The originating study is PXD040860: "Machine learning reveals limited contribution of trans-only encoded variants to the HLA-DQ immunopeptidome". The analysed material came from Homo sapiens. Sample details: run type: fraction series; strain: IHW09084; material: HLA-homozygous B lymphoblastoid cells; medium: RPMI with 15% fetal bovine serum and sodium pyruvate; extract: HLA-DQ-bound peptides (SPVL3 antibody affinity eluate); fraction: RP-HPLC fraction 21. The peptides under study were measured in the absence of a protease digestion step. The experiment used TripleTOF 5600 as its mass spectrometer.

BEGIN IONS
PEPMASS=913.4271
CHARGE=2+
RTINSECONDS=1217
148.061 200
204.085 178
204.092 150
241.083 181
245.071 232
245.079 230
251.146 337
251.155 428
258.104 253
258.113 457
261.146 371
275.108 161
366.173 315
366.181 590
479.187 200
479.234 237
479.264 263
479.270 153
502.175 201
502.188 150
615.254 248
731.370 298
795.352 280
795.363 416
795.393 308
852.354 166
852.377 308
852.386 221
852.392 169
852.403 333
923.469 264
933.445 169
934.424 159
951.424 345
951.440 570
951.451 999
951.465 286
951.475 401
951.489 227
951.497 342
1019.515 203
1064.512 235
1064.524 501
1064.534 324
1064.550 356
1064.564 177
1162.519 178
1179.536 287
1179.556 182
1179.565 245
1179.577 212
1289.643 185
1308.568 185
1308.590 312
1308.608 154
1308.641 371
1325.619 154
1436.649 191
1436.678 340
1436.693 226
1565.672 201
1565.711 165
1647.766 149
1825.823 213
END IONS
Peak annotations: y1+ (148.061); b2+ (251.146); y2+ (261.146); b3+ (366.181); b4+ (479.264); int(DEQE) (502.175); b7+ (795.363); b8+ (852.386); b9-H2O+ (933.445); b9-NH3+ (934.424); b9+ (951.451); b10+ (1064.534); b11-NH3+ (1162.519); b11+ (1179.565); b12+ (1308.608); b13+ (1436.678); b14+ (1565.711)
Plausible peptides: {"LHDINSDGVLDEQELE": "99%"}
Modifications: none | Formula: C76H120N20O32 | Error: +1.0 ppm | Protein's organism: Homo sapiens | Order not shown by the fragments: L1-H2, N5-D7